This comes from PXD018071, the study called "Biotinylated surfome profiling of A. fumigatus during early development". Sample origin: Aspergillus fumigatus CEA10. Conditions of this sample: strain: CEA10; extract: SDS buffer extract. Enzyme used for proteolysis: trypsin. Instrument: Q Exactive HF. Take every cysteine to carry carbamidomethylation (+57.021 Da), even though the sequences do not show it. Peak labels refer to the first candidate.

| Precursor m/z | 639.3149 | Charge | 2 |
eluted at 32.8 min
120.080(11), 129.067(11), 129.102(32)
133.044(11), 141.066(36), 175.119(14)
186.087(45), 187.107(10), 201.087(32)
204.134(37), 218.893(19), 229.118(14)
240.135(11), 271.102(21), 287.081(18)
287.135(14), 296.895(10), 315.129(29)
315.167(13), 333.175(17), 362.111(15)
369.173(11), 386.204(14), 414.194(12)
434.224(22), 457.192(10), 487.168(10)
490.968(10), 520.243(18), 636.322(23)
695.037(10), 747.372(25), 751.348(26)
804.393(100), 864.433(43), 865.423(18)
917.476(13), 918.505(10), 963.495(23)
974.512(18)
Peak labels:
y2 +GK	204.13
y3 +E	333.18
y4 +T	434.22
y6 +TT	636.32
y7 +D	751.35
y8 +I	864.43
y9 +V	963.50
b3 +GGA	186.09
b4 +E	315.13
b5 +V	414.19
y1-H2O	129.10
y2-NH3	187.11
y3-H2O	315.17
a4	287.14
a5	386.20
Assignment: GGAEVIDTTTEGK (99%)
Molecular formula: C52H88N14O23
Monoisotopic mass: 1276.6147 Da
Precursor error: +0.4 ppm
Bond coverage: 8 of 12
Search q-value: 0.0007